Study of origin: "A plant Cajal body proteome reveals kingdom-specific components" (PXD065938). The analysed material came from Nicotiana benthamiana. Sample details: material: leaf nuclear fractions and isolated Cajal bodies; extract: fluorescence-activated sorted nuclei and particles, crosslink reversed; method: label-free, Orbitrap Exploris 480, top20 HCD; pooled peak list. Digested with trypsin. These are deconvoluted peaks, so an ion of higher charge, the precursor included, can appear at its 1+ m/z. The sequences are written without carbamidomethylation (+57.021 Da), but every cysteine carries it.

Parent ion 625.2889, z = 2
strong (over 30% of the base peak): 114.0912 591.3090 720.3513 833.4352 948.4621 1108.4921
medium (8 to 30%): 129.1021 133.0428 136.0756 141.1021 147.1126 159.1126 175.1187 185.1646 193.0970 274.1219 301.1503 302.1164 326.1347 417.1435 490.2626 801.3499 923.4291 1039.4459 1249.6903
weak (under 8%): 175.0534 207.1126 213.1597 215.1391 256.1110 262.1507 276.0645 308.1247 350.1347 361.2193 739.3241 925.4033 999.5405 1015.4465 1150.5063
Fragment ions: y1 at 175.1187, y2 at 262.1507, y3 at 361.2193, y4 at 490.2626, y5 at 591.3090, y6 at 720.3513, y7 at 833.4352, y8 at 948.4621, y9 at 1108.4921, b2 at 302.1164, b3 at 417.1435, a1 at 114.0912, a2 at 274.1219, internal CD at 276.0645, C(cam) immonium at 133.0428
Assignment: (ac)-VCDLETEVSR (85%)
Mods: acetylation on the N-terminus
Molecular formula: C50H84N14O21S
Theoretical neutral mass: 1248.5656 Da
Mass error: -1.9 ppm
Backbone bonds with an ion: 9 of 9
Order not fixed by the main ion series: none